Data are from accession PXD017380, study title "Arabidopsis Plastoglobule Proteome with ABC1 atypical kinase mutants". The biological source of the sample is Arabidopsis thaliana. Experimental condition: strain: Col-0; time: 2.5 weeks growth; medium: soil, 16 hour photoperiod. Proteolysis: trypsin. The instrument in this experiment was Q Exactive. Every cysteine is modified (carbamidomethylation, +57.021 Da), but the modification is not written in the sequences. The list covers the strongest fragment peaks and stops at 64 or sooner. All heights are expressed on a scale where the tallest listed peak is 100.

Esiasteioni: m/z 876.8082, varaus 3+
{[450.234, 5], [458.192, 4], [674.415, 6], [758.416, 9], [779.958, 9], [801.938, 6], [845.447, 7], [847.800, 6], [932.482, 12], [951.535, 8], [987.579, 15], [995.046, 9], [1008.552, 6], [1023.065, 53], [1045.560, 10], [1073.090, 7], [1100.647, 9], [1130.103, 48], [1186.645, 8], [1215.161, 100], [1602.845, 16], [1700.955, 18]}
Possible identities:
- AQGLS(fo)VGSSLVEEDKLELATELLAK (confidence 35%)
Observed mass: 2627.403 Da
Identified fragments: 674.415 [y6+], 987.579 [y9+ +ELA], 1100.647 [y10+ +L], 1700.955 [y15+], 1023.065 [y19++], 1130.103 [y21++ +S(fo)V], 1186.645 [y22++ +L], 1215.161 [y23++ +G]